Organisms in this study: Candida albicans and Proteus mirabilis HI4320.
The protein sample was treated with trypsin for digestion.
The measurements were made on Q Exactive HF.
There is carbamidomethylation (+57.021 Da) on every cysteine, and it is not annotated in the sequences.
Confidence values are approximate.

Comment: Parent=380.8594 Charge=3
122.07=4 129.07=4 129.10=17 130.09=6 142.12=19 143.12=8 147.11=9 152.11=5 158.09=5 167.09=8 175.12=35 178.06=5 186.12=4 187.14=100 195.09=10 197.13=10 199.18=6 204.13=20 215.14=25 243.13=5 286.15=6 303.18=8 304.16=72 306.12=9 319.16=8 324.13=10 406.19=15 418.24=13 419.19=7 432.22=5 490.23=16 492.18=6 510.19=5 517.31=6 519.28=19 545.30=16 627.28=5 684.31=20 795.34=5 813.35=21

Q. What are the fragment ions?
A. 175.12 y(1) +R | 304.16 y(2) +E | 419.19 y(3) +D | 490.23 y(4) +A | 627.28 y(5) +H | 684.31 y(6) +G | 813.35 y(7) +E | 215.14 b(2) +IT | 158.09 y(1)-17 | 286.15 y(2)-18 | 795.34 y(7)-18 | 197.13 b(2)-18 | 187.14 a(2) | 167.09 GH-28 internal | 195.09 GH internal | 243.13 IE internal | 306.12 EGH-18 internal | 324.13 EGH internal

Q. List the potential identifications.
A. ITIEGHADER, confident

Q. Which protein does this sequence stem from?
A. Peptidoglycan-associated lipoprotein (pal, B4ESS5, Proteus mirabilis), residues 95 to 104.

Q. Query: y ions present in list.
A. y1, y2, y3, y4, y5, y6 and y7.

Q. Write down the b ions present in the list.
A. b2.